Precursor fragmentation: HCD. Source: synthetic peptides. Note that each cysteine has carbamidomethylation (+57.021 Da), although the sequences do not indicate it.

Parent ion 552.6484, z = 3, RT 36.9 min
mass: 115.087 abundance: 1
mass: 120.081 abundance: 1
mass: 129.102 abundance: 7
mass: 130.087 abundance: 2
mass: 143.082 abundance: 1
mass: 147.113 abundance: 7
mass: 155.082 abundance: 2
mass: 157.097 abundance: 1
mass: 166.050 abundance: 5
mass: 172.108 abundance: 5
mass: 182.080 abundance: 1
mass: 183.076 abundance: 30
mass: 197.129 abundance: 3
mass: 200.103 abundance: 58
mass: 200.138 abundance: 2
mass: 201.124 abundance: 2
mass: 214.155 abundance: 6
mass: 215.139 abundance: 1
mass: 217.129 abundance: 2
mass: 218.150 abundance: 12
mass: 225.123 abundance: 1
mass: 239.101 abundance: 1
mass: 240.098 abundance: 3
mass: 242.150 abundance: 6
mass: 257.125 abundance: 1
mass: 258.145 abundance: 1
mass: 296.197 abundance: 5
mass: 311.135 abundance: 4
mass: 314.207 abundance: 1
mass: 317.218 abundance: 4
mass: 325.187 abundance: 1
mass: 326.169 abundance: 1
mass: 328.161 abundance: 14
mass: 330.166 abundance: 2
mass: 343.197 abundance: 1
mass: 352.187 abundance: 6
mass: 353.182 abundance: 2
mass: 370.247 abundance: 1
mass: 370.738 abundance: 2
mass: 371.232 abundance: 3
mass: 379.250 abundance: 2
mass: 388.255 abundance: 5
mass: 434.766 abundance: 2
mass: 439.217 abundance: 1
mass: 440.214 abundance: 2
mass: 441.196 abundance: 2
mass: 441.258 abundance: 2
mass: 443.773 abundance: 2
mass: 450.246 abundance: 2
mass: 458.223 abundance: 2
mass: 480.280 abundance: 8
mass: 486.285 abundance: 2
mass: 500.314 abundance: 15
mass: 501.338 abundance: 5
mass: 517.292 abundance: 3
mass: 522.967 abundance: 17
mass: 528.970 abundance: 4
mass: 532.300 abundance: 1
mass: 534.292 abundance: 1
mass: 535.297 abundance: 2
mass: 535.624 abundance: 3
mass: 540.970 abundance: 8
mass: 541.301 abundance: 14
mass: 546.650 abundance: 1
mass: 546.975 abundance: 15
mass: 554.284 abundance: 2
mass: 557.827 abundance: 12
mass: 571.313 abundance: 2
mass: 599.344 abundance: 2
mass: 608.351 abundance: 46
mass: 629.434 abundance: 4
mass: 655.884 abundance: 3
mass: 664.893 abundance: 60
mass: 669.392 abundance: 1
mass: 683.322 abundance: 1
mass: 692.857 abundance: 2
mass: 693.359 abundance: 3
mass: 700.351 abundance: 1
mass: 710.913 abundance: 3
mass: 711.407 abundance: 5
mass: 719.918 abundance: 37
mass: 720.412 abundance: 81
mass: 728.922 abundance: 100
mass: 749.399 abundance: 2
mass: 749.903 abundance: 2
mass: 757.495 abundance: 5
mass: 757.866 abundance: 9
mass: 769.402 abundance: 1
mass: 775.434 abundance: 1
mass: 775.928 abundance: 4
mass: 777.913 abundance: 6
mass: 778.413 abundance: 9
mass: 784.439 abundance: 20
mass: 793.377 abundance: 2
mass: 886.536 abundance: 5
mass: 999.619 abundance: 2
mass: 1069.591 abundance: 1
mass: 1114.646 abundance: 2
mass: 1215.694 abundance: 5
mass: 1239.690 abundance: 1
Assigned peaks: 129.102 y1-H2O; 130.087 y1-NH3; 147.113 y1; 172.108 a2; 183.076 b2-NH3; 197.129 internal LT-H2O; 200.103 b2; 200.138 y2-H2O; 201.124 y2-NH3; 214.155 internal QL-CO; 215.139 internal LT; 218.150 y2; 242.150 internal QL; 257.125 internal QQ; 311.135 b3-NH3; 317.218 y3; 325.187 internal QLT-H2O; 328.161 b3; 330.166 internal LTD; 343.197 internal QLT; 370.247 y4-H2O; 370.738 y7-NH3++; 371.232 y4-NH3; 379.250 y7++; 388.255 y4; 434.766 y8-H2O++; 443.773 y8++; 458.223 internal QLTD; 486.285 y13+++; 500.314 y9++; 501.338 y5; 528.970 y14+++; 546.650 precursor-H2O+++; 546.975 precursor-NH3+++; 557.827 y10++; 599.344 y11-H2O++; 608.351 y11++; 629.434 y6; 655.884 y12-H2O++; 664.893 y12++; 719.918 y13-H2O++; 720.412 y13-NH3++; 728.922 y13++; 757.495 y7; 784.439 y14-NH3++; 886.536 y8; 999.619 y9; 1114.646 y10; 1215.694 y11
Top hit: AQQLTDLEQKLAVAK
Confidence: 99%
Calculated mass: 1654.9254 Da | Mass error: -1.2 ppm | Bonds covered: 14 of 14 | Residues the ladder does not order: none